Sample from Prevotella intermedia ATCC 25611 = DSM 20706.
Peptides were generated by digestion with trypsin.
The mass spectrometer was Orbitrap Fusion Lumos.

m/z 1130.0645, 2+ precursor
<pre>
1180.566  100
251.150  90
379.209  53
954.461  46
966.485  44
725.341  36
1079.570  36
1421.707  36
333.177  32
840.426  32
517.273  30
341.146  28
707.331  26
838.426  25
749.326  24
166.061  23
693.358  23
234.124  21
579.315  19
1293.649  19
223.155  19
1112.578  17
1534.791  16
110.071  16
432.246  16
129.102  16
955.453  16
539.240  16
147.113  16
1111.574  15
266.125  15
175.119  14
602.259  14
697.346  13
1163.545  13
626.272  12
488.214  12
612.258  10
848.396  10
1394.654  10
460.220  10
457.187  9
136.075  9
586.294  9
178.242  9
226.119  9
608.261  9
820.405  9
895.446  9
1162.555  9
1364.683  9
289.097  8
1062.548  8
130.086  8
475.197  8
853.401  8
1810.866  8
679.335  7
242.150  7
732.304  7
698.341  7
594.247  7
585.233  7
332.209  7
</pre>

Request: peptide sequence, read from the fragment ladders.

The precursor has m/z 1130.0645 and charge 2+, which gives a neutral mass of 2258.114 Da.

y ladder, starting at 19.018 for water plus a proton, read from the C-terminus:
y1 147.113: +128.095 = K
y ion 333.177: +186.064 = a gap, perhaps W, or A + D, or E + G
y ion 432.246: +99.069 = V
y ion 579.315: +147.069 = F
y ion 693.358: +114.043 = N
y ion 840.426: +147.068 = F
y ion 955.453: +115.027 = D
y ion 1180.566: +225.113 = a gap, perhaps P + Q
y ion 1293.649: +113.083 = L/I
y ion 1364.683: +71.034 = A
y ion 1421.707: +57.024 = G
y ion 1534.791: +113.084 = L/I
Going from the last y ion to the whole peptide (MH+): 724.33 = a gap of unknown composition

From the N-terminus, the b series, with one proton (1.007) as its origin:
b2 251.150: +250.143 = a gap, perhaps H + L/I
b3 379.209: +128.059 = Q
b4 539.240: +160.031 = C(+57.02)
b5 626.272: +87.032 = S
b6 725.341: +99.069 = V
b7 838.426: +113.085 = L/I
b8 895.446: +57.020 = G
b9 966.485: +71.039 = A
b10 1079.570: +113.085 = L/I

These steps get as far as (250.143 Da)QC[Carbamidomethyl]SVLGAL(225.113 Da)DFNFV(186.064 Da)K, leaving the gaps open. Any L could be I.

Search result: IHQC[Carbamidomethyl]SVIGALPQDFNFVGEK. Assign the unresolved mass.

IH accounts for the 250.143 gap (calc. 250.143).
PQ accounts for the 225.113 gap (calc. 225.111).
GE accounts for the 186.064 gap (calc. 186.064).
Total: 2258.115 Da calculated, 2258.114 Da from the precursor.

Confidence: 0.99
Matched peaks:
- H immonium, 110.071
- y1-H2O, 129.102
- y1-NH3, 130.086
- y1, 147.113
- a2, 223.155
- PQ internal, 226.119
- IGA internal, 242.150
- b2, 251.150
- HQ internal, 266.125
- QC[Carbamidomethyl] internal, 289.097
- y3, 333.177
- PQD internal, 341.146
- b3, 379.209
- y4, 432.246
- C[Carbamidomethyl]SVI internal, 460.220
- QC[Carbamidomethyl]SV internal, 475.197
- PQDF internal, 488.214
- b4, 539.240
- y5, 579.315
- PQDFN internal, 602.259
- b5-H2O, 608.261
- b5, 626.272
- y6, 693.358
- a6, 697.346
- b6-H2O, 707.331
- b6, 725.341
- PQDFNF internal, 749.326
- b7, 838.426
- y7, 840.426
- b8, 895.446
- y8, 955.453
- b9, 966.485
- b10-NH3, 1062.548
- b10, 1079.570
- y10-H2O, 1162.555
- y10-NH3, 1163.545
- y10, 1180.566
- y11, 1293.649
- y12, 1364.683
- y13, 1421.707
- y14, 1534.791
- b16-NH3, 1810.866